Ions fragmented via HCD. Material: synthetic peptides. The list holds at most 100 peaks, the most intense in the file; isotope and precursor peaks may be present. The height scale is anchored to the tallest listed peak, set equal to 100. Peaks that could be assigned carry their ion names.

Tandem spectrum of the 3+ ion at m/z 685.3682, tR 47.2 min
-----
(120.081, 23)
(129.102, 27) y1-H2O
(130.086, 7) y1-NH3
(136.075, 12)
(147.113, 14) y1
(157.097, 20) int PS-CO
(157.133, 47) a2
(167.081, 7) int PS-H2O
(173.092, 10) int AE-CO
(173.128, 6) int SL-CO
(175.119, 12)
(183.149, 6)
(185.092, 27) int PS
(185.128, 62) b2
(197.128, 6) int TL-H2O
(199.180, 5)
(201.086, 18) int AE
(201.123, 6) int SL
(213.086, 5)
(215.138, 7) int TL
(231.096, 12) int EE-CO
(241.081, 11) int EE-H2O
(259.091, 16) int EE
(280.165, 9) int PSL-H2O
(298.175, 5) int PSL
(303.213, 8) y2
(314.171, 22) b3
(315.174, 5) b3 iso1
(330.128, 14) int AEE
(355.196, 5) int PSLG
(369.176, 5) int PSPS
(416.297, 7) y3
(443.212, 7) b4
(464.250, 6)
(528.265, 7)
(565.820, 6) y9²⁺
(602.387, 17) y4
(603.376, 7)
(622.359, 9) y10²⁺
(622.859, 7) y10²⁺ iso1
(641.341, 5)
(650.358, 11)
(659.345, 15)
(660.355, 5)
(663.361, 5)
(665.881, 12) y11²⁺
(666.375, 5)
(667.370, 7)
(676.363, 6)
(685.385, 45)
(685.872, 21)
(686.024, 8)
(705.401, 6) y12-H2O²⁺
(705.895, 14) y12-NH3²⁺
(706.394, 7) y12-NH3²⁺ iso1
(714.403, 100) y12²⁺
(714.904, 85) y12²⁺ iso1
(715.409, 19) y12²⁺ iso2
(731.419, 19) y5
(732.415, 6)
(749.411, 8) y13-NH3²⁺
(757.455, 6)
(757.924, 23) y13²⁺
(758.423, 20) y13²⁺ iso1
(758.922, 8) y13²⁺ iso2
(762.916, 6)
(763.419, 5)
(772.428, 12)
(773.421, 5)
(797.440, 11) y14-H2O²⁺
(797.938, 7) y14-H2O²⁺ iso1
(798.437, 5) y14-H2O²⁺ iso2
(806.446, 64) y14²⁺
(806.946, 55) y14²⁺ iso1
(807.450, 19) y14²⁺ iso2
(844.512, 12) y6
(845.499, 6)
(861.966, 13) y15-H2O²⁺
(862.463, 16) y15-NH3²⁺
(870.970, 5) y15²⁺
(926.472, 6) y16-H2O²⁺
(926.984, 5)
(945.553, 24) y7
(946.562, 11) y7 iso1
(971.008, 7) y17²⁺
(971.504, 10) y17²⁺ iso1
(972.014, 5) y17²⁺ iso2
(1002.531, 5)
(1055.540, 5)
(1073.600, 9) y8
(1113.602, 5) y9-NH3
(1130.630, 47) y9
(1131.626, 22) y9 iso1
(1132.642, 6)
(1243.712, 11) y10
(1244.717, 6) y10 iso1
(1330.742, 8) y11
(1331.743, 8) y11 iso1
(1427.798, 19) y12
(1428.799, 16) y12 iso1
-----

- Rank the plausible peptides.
  IAEEPSPSLGQTLEWLRK
P(correct): 99%

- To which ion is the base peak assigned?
  The ion y12²⁺ accounts for m/z 714.403: the last 12 residues (PSLGQTLEWLRK), charge 2+.